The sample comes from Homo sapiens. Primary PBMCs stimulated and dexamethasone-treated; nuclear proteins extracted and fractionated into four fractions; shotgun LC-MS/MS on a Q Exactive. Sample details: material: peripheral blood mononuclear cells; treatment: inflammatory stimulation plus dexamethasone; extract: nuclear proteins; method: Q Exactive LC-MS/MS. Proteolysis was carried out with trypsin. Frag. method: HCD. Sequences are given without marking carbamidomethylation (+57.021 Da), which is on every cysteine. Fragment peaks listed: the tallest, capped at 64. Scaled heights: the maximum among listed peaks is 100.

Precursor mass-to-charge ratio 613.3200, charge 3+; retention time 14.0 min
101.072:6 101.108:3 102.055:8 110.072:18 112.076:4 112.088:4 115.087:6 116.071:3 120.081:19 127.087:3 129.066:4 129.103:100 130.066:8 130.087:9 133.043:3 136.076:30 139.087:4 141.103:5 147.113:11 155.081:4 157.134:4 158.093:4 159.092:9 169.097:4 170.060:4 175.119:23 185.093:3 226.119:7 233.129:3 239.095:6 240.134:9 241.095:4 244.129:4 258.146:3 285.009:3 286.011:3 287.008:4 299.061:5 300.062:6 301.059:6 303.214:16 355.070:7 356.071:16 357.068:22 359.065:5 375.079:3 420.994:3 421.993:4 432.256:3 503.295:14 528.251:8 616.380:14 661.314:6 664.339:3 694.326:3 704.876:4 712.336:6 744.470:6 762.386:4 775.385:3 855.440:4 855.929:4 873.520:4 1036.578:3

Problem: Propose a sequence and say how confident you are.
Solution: KWDKDEYEKLAEKR - 0.99

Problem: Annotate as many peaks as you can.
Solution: a1 (101.108), imm. E (102.055), imm. R-NH3 (112.088), imm. Y (136.076), b2++ (158.093), imm. W (159.092), y1 (175.119), y2 (303.214), y3 (432.256), y4 (503.295), y5 (616.380), y11++ (704.876), y6 (744.470), y12++ (762.386), y13++ (855.440), y7 (873.520), y8 (1036.578)